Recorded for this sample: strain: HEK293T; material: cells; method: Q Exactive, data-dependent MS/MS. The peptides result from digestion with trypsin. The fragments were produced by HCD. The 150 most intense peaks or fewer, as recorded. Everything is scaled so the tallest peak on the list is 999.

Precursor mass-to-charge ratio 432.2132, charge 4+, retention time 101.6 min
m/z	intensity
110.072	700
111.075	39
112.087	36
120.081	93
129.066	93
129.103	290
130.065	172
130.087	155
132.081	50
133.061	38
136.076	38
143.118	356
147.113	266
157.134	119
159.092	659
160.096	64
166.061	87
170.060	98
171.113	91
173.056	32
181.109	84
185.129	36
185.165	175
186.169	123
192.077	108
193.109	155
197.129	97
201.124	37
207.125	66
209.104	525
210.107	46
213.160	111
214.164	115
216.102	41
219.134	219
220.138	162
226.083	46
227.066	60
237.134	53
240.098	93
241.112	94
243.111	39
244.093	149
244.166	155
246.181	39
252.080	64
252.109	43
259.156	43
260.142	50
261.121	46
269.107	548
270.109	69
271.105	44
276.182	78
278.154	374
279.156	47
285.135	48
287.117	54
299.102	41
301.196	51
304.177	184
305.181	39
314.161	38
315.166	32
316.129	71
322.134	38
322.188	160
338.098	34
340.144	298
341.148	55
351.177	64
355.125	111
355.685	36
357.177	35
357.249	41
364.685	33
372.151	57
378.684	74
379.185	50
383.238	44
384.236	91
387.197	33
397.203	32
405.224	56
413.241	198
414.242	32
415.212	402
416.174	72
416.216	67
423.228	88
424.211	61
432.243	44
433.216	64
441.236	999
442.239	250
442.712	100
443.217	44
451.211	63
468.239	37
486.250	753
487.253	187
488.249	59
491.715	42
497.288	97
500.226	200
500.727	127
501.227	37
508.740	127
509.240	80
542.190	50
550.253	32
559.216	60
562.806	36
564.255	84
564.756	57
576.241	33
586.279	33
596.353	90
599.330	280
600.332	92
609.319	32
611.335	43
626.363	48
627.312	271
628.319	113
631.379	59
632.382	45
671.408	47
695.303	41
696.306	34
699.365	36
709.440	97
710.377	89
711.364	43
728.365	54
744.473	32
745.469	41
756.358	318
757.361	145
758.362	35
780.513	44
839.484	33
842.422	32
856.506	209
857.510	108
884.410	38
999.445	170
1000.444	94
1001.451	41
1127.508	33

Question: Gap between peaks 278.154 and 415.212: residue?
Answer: Between the peaks lies a gap of 137.058, matching histidine (H), for which the residue mass is 137.059.

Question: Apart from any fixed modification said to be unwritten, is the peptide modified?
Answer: No.

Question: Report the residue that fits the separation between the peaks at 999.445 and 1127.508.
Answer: The two peaks differ by 128.063; this matches glutamine (Q), residue mass 128.059.

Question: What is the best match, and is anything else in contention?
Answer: RFHWEQDQIAHMK
Probability: 99%

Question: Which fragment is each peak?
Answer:
- 147.113: y1 +K
- 278.154: y2 +M
- 415.212: y3 +H
- 486.250: y4 +A
- 599.330: y5 +I
- 842.422: y7 +DQ
- 304.177: b2 +RF
- 441.236: b3 +H
- 627.312: b4 +W
- 314.161: b4++
- 756.358: b5 +E
- 378.684: b5++
- 884.410: b6 +Q
- 442.712: b6++
- 999.445: b7 +D
- 500.226: b7++
- 1127.508: b8 +Q
- 564.255: b8++
- 129.103: y1-H2O
- 130.087: y1-NH3
- 260.142: y2-H2O
- 397.203: y3-H2O
- 468.239: y4-H2O
- 355.685: y6-NH3++
- 423.228: b3-H2O
- 424.211: b3-NH3
- 491.715: b7-NH3++
- 276.182: a2
- 413.241: a3
- 728.365: a5
- 157.134: int IA-CO
- 181.109: int AH-CO
- 185.129: int IA
- 209.104: int AH
- 241.112: int HM-CO
- 244.093: int QD
- 269.107: int HM
- 285.135: int FH
- 316.129: int WE
- 322.188: int IAH
- 340.144: int AHM
- 357.177: int DQI
- 372.151: int QDQ
- 559.216: int WEQD
- 110.072: immonium H
- 112.087: immonium R-NH3
- 120.081: immonium F
- 159.092: immonium W
- 111.075: immonium H iso1
- 160.096: immonium W iso1
- 210.107: int AH iso1
- 270.109: int HM iso1
- 279.156: y2 iso1
- 305.181: b2 iso1
- 341.148: int AHM iso1
- 379.185: b5++ iso1
- 414.242: a3 iso1
- 416.216: y3 iso1
- 442.239: b3 iso1
- 443.217: b6++ iso1
- 487.253: y4 iso1
- 500.727: b7++ iso1
- 501.227: b7++ iso2
- 564.756: b8++ iso1
- 600.332: y5 iso1
- 628.319: b4 iso1
- 757.361: b5 iso1
- 758.362: b5 iso2
- 1000.444: b7 iso1
- 1001.451: b7 iso2

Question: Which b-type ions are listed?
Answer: b2, b3, b4, b5, b6, b7 and b8.